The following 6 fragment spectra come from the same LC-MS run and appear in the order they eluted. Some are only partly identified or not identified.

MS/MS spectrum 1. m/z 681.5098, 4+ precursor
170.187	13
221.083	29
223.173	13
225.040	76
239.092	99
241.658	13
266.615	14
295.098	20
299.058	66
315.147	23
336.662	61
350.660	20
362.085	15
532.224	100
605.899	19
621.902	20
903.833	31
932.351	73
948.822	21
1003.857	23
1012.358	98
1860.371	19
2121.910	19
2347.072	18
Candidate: TC(+57.02)RNPAC(+57.02)GPQWEMSEWSEC(+57.02)TAK plus a calcium ion in place of two protons (+37.947 Da), site not determined
Chance of being right: 0.40
Peak annotations:
m/z 903.83: y14(2+)
m/z 932.35: y15(2+)
m/z 1012.36: y16(2+)
m/z 532.22: b4
m/z 266.62: b4(2+)
m/z 350.66: b6(2+)

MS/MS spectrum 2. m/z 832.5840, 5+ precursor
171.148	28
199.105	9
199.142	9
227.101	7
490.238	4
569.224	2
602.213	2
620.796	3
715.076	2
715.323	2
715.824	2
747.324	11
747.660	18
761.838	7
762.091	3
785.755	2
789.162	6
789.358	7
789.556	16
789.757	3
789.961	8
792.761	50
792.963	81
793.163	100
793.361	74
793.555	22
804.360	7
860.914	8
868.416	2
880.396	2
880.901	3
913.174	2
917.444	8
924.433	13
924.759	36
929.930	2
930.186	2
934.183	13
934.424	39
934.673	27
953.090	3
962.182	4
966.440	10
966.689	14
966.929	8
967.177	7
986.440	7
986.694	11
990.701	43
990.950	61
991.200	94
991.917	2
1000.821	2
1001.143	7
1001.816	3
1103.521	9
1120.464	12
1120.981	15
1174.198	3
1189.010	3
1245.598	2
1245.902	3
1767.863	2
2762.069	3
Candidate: VVPESQC(+57.02)QTETKPLAIHPC(+57.02)GDKN(+0.98)C(+57.02)PAHWLAQDWER
Chance of being right: 0.70
Other candidates: VVPESQC(+57.02)QTETKPLAIHPC(+57.02)GDKNC(+57.02)PAHWLAQDWER as its M+1 isotope (confidence 0.10)
A deamidated peptide is hard to tell from a heavier isotope of the unmodified one.
Peak annotations (top candidate):
m/z 490.24: y3
m/z 804.36: y6
m/z 917.44: y7
m/z 1103.52: y8
m/z 620.80: y9(2+)
m/z 1120.98: y18(2+)
m/z 747.66: y18(3+)
m/z 924.76: y23(3+)
m/z 1001.14: y25(3+)
m/z 792.96: y33(5+)
m/z 199.14: b2
m/z 171.15: a2
m/z 793.16: y33(5+) 13C
m/z 793.36: y33(5+) 13C2
m/z 793.56: y33(5+) 13C3

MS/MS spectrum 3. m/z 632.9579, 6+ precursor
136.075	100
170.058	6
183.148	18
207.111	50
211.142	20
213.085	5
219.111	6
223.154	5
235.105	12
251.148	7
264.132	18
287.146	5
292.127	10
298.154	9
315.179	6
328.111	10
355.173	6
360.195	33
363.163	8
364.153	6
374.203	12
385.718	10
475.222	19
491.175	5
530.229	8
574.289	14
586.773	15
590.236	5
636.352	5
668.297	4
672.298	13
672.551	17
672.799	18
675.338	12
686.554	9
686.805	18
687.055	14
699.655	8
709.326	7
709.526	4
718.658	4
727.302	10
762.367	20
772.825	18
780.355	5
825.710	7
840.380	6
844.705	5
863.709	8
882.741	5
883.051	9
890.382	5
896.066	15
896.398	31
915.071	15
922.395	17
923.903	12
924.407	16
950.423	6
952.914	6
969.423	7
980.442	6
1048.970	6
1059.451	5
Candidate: AYQWK(+57.02)PLYPDDYVHISSKPC(+57.02)DLHC(+57.02)STVDGQR
Chance of being right: 0.25
Other candidates: AYQWKPLYPD(+57.02)DYVHISSKPC(+57.02)DLHC(+57.02)STVDGQR (confidence 0.15); AYQWKPLYPDD(+57.02)YVHISSKPC(+57.02)DLHC(+57.02)STVDGQR (confidence 0.15); (+57.02)-AYQWKPLYPDDYVHISSKPC(+57.02)DLHC(+57.02)STVDGQR (confidence 0.05)
Same sequence; the site is what is uncertain.
Peak annotations (top candidate):
m/z 360.20: y3
m/z 475.22: y4
m/z 574.29: y5
m/z 675.34: y6
m/z 762.37: y7
m/z 922.40: y8
m/z 1059.45: y9
m/z 530.23: y9(2+)
m/z 586.77: y10(2+)
m/z 772.83: y13(2+)
m/z 923.90: y16(2+)
m/z 980.44: y17(2+)
m/z 1048.97: y18(2+)
m/z 699.66: y18(3+)
m/z 863.71: y22(3+)
m/z 896.07: y23(3+)
m/z 950.42: y24(3+)
m/z 235.11: b2
m/z 363.16: b3
m/z 840.38: b13-NH3(2+)
m/z 207.11: a2
m/z 183.15: int(PL-CO)
m/z 211.14: int(PL)
m/z 213.09: int(PD)
m/z 223.15: int(HI-CO)
m/z 251.15: int(HI)
m/z 264.13: int(YQ-CO)
m/z 292.13: int(YQ)
m/z 328.11: int(PDD)
m/z 374.20: int(PLY)
m/z 491.18: int(YPDD)
m/z 590.24: int(PDDYV)
m/z 727.30: int(PDDYVH)
m/z 136.08: imm(Y)
m/z 896.40: y23(3+) 13C
m/z 924.41: y16(2+) 13C

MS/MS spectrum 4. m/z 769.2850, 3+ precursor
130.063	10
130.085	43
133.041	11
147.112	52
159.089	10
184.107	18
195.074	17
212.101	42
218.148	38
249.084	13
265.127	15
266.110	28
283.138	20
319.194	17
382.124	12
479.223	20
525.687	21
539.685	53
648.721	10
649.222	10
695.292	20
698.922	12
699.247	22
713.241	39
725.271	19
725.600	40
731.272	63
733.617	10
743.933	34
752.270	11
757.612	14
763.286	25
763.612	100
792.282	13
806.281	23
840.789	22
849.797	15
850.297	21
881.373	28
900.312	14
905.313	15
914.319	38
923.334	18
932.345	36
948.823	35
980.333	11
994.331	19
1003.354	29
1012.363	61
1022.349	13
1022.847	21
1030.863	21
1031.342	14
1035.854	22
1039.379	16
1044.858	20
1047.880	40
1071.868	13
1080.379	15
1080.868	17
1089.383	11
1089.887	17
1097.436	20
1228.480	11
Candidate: NPAC(+57.02)GPQWEMSEWSEC(+57.02)TAK with a calcium ion in place of two protons (+37.947 Da); the site is not settled
Chance of being right: 0.90
Peak annotations:
m/z 147.11: y1
m/z 218.15: y2
m/z 319.19: y3
m/z 479.22: y4
m/z 695.29: y6
m/z 881.37: y7
m/z 1097.44: y9
m/z 1228.48: y10
m/z 932.35: y15(2+)
m/z 1012.36: y16(2+)
m/z 1047.88: y17(2+)
m/z 698.92: y17(3+)
m/z 731.27: y18(3+)
m/z 212.10: b2
m/z 283.14: b3
m/z 130.09: y1-NH3
m/z 923.33: y15-H2O(2+)
m/z 1003.35: y16-H2O(2+)
m/z 195.07: b2-NH3
m/z 265.13: b3-H2O
m/z 266.11: b3-NH3
m/z 184.11: a2
m/z 763.29: precursor-H2O(3+)
m/z 763.61: precursor-NH3(3+)
m/z 133.04: imm(C(cam))
m/z 159.09: imm(W)

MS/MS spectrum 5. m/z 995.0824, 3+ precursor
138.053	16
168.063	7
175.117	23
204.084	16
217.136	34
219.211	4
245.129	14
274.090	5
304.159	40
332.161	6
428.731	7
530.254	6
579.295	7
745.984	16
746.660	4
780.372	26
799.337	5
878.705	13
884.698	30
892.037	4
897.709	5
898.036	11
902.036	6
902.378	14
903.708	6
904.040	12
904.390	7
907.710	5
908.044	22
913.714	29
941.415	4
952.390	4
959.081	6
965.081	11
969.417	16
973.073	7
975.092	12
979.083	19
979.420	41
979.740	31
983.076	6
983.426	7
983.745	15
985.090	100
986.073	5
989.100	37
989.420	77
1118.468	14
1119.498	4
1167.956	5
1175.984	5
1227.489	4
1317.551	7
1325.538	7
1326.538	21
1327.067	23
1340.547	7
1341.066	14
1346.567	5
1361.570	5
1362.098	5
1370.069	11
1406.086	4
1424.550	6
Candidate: MLSPGFDSSVYSDLC(+57.02)EATEAVRPEER, carrying a calcium ion in place of two protons (+37.947 Da) at an undetermined site
Chance of being right: 0.40
Peak annotations:
m/z 175.12: y1
m/z 304.16: y2
m/z 530.25: y4
m/z 428.73: y7(2+)
m/z 579.30: y10(2+)
m/z 780.37: y13(2+)
m/z 1118.47: y19(2+)
m/z 1175.98: y20(2+)
m/z 1370.07: y24(2+)
m/z 913.71: y24(3+)
m/z 245.13: b2
m/z 332.16: b3
m/z 1340.55: b24(2+)
m/z 1317.55: y23-H2O(2+)
m/z 217.14: a2
m/z 989.42: precursor-NH3(3+)

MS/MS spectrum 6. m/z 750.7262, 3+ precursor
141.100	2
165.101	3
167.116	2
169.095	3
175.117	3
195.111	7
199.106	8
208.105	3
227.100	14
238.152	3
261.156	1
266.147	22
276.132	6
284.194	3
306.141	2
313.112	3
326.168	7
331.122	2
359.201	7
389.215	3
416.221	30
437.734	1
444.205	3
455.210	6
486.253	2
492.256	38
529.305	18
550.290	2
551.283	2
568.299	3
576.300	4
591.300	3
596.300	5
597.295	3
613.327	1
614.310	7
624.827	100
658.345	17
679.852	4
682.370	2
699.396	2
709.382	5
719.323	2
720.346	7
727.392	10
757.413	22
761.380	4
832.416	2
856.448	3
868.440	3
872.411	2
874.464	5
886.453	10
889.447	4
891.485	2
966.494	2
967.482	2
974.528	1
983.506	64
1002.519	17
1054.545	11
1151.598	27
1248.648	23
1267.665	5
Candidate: LGLN(+0.98)SQLFQPPAPEVELGPSR
Chance of being right: 0.90
Mods: deamidation on N4; Calculated mass: 2249.1692 Da; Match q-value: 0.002
Peak annotations:
m/z 175.12: y1
m/z 359.20: y3
m/z 416.22: y4
m/z 529.31: y5
m/z 658.35: y6
m/z 757.41: y7
m/z 886.45: y8
m/z 983.51: y9
m/z 492.26: y9(2+)
m/z 1054.55: y10
m/z 1151.60: y11
m/z 576.30: y11(2+)
m/z 1248.65: y12
m/z 624.83: y12(2+)
m/z 284.19: b3
m/z 486.25: b5
m/z 614.31: b6
m/z 727.39: b7
m/z 874.46: b8
m/z 1002.52: b9
m/z 1267.67: b12
m/z 868.44: y8-H2O
m/z 679.85: y13-H2O(2+)
m/z 596.30: b6-H2O
m/z 709.38: b7-H2O
m/z 856.45: b8-H2O
m/z 699.40: a7
m/z 974.53: a9
m/z 141.10: int(PA-CO)
m/z 167.12: int(PP-CO)
m/z 169.10: int(PA)
m/z 195.11: int(PP)
m/z 199.11: int(PE-CO)
m/z 227.10: int(PE)
m/z 261.16: int(LF)
m/z 266.15: int(PPA)
m/z 276.13: int(FQ)
m/z 313.11: int(N(+0.98)SQ-H2O)
m/z 326.17: int(PEV)
m/z 331.12: int(N(+0.98)SQ)
m/z 389.22: int(QLF)
m/z 444.21: int(LN(+0.98)SQ)
m/z 455.21: int(PEVE)

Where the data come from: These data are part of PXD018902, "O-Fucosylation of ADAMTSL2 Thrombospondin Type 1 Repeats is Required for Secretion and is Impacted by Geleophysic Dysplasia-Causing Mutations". The sample derives from Mus musculus. The study maps glycan modifications on the thrombospondin type 1 repeats of ADAMTSL2, including O-fucosylation, glucose-fucose elongation, C-mannosylation and N-glycosylation. Recombinant mouse ADAMTSL2 (wild type or the geleophysic dysplasia mutant S641L) was expressed in HEK293T cells, purified and digested with trypsin or chymotrypsin for glycopeptide mass spectrometry. Sample details: strain: HEK293T (expression host); material: purified recombinant ADAMTSL2-Myc-6xHis protein. Proteins were digested with trypsin. Acquisition details: instrument Q Exactive, fragmentation HCD.